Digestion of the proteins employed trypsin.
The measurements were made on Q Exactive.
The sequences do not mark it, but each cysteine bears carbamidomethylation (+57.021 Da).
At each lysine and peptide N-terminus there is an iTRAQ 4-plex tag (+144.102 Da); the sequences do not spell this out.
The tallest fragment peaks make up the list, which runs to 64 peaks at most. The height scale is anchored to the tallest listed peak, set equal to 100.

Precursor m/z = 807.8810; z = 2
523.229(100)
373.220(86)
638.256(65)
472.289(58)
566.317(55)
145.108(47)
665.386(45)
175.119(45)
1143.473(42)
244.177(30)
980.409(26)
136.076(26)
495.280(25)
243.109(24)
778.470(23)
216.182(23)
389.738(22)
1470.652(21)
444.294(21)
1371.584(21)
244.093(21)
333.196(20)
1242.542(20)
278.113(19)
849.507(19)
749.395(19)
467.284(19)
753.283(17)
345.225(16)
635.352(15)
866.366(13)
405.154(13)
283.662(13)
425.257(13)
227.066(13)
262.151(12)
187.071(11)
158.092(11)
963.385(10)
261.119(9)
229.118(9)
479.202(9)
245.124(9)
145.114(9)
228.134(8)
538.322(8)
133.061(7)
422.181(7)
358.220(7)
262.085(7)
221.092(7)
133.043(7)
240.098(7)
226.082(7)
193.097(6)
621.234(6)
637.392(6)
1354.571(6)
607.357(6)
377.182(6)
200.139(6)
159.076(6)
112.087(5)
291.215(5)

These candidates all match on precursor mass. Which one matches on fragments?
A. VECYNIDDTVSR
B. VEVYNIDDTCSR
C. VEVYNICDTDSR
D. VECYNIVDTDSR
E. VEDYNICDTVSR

B

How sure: almost certain
Peak identities: 112.09 (immonium R-NH3), 133.04 (immonium C(cam)), 136.08 (immonium Y), 145.11 (intact tag), 158.09 (y1-NH3), 175.12 (y1), 200.14 (int NI-CO), 216.18 (a1), 228.13 (int NI), 229.12 (int EV), 244.18 (b1), 245.12 (y2-NH3), 262.09 (int TC), 262.15 (y2), 278.11 (int YN), 345.23 (a2), 373.22 (b2), 377.18 (int VYN), 405.15 (y3-NH3), 422.18 (y3), 444.29 (a3), 472.29 (b3), 523.23 (y4), 607.36 (a4), 621.23 (y5-NH3), 635.35 (b4), 638.26 (y5), 749.40 (b5), 753.28 (y6), 866.37 (y7), 963.39 (y8-NH3), 980.41 (y8), 1143.47 (y9), 1242.54 (y10), 1371.58 (y11)